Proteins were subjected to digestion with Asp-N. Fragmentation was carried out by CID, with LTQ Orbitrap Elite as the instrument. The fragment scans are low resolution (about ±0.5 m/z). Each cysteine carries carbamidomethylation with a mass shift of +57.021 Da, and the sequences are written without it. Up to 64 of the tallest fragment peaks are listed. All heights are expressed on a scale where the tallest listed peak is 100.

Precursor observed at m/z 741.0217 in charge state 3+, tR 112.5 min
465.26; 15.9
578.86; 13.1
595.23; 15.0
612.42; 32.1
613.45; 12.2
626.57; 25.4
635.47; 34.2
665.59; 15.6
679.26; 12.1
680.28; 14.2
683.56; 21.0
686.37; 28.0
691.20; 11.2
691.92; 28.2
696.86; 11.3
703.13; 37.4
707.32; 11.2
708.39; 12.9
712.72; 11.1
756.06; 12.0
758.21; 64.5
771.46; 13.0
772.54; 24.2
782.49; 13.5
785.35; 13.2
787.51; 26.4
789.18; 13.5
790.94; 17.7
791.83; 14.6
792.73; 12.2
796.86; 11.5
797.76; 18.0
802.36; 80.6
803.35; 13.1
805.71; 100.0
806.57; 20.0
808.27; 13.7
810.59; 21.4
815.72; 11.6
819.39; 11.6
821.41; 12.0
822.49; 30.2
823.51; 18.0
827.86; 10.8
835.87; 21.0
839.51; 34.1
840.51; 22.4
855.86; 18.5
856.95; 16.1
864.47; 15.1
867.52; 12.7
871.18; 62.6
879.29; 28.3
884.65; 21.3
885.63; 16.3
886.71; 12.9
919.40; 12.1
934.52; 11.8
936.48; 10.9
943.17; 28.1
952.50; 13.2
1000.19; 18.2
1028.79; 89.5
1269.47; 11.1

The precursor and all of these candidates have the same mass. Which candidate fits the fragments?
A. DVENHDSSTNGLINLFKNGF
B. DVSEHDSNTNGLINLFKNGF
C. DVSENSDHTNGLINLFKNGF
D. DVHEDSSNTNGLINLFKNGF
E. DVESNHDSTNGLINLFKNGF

Selected: A, DVENHDSSTNGLINLFKNGF. Matched b and y ions per candidate: 18 for A, 16 for B, 14 for C, 16 for D and 16 for E.

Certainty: 99%
Assigned peaks: {"b15^2": 805.71, "b19^2": 1028.79, "y19^3": 703.13, "b12^2": 635.47, "y7": 839.51, "y5": 612.42, "y7-17": 822.49, "b16^2": 879.29, "b13^2": 691.92, "b17^2": 943.17, "y7 isotope": 840.51, "b18^2": 1000.19, "y7-17 isotope": 823.51, "y4": 465.26, "b5": 595.23, "y8": 952.50, "b11^2": 578.86, "y5 isotope": 613.45, "b12": 1269.47}